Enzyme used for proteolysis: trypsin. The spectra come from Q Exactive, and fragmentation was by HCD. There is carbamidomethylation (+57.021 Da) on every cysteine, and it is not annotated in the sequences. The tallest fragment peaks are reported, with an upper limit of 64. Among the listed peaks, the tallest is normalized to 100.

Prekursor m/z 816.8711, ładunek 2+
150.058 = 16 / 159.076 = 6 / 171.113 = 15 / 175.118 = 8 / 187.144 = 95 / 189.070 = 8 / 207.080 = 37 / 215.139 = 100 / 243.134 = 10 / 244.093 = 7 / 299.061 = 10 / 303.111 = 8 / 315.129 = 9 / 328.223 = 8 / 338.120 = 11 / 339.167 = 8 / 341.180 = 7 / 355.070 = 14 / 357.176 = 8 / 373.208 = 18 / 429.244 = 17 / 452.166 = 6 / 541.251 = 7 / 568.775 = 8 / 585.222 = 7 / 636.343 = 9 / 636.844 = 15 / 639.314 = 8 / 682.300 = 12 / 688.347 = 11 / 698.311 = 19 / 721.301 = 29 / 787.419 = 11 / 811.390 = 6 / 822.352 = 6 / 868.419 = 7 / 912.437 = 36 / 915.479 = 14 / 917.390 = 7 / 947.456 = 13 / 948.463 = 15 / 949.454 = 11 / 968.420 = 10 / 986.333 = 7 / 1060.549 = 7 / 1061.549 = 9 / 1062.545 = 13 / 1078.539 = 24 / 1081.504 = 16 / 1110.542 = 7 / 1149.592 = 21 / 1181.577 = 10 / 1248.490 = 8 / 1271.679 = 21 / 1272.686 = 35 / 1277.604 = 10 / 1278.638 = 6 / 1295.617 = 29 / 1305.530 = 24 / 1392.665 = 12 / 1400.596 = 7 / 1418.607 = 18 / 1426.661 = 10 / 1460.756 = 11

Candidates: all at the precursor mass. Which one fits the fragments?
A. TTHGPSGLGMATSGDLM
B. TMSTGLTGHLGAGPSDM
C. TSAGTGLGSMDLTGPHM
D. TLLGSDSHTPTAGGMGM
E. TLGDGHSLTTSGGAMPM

Chosen: D (TLLGSDSHTPTAGGMGM). How many b and y ions does each candidate match? 1 for A, 1 for B, 1 for C, 17 for D and 3 for E.

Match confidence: near certain, 99%
Peak identities:
  150.058 y1
  171.113 int. LG
  187.144 a2
  189.070 y2-H2O
  207.080 y2
  215.139 b2
  303.111 int. GGMG
  328.223 b3
  338.120 y3
  452.166 y5
  639.314 b14-H2O^2
  721.301 y8
  811.390 b8
  822.352 y9
  912.437 b9
  1110.542 b11
  1181.577 b12
  1248.490 y13
  1277.604 b14-H2O
  1295.617 b14
  1305.530 y14
  1400.596 y15-H2O
  1418.607 y15
  1426.661 b15